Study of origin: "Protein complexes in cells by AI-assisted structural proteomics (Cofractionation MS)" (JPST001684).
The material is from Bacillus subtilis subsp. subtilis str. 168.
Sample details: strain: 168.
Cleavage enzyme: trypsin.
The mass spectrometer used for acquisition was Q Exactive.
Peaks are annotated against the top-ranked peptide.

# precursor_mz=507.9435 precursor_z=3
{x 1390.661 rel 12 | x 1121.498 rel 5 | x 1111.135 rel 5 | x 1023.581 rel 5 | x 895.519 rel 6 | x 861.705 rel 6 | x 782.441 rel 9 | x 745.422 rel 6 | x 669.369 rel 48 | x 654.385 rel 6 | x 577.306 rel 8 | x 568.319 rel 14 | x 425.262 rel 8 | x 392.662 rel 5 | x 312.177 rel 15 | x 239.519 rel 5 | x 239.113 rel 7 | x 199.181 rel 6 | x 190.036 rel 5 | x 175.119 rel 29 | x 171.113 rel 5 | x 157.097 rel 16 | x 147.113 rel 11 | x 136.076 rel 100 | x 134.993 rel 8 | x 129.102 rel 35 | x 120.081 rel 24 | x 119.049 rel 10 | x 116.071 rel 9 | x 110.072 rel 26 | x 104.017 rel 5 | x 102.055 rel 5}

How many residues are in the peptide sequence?
12 residues in total.

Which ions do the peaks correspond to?
y1 +R 175.12, y2 +H 312.18, y3 +L 425.26, y4 +E(+14.02) 568.32, y5 +T 669.37, y6 +I 782.44, y7 +I 895.52, y8 +Q 1023.58, internal TH 239.11, internal PTHQI 577.31, imm H 110.07, imm Y 136.08

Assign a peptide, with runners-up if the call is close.
YPTHQIITE(+14.02)LHR (90%)

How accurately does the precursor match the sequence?
The calculated m/z is 507.9439, so the error is -0.8 ppm.

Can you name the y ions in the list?
y1, y2, y3, y4, y5, y6, y7 and y8.

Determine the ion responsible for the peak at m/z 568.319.
m/z 568.319 = y4; the last 4 residues (ELHR), charge 1+.

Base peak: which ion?
m/z 136.076 is assigned as imm Y, that is, the immonium ion of tyrosine.